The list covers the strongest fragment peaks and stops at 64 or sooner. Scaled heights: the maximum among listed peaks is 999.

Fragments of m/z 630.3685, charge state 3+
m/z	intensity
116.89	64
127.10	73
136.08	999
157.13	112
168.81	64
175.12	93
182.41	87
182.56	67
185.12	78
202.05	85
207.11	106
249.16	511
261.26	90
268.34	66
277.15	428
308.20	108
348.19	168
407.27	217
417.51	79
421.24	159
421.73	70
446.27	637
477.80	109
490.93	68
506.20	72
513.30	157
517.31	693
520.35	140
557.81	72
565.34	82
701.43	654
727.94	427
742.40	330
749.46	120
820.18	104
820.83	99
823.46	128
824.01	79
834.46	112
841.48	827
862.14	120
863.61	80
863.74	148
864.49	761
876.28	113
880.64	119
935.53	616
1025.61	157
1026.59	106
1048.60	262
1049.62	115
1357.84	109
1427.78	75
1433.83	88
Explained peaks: 136.08: imm(Y), 175.12: y1, 249.16: a2, 277.15: b2, 308.20: internal-PPL, 348.19: b3, 407.27: internal-PPLV, 446.27: y4, 517.31: y5, 520.35: internal-PPLVI, 565.34: y11-H2O++, 701.43: y7, 727.94: y14++, 742.40: b7, 823.46: b8-H2O, 841.48: b8, 864.49: y8, 935.53: y9, 1025.61: b10, 1048.60: y10, 1357.84: y13
Match: YLASPPLVIAYAIAGTIR
Estimated probability: 99%
Modifications: none; Molecular formula: C90H145N21O23; Share of listed intensity explained: 73%; Cleavages seen: 12 of 17; Protein: Cytoplasmic aconitate hydratase (ACO1, P21399); Protein positions: 550-567; Protein's organism: Homo sapiens; Residues whose order the peaks leave open: Y1-L2, P6-L7, A12-I13, G15-I17

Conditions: This one is from Homo sapiens. Fragmentation mode: HCD.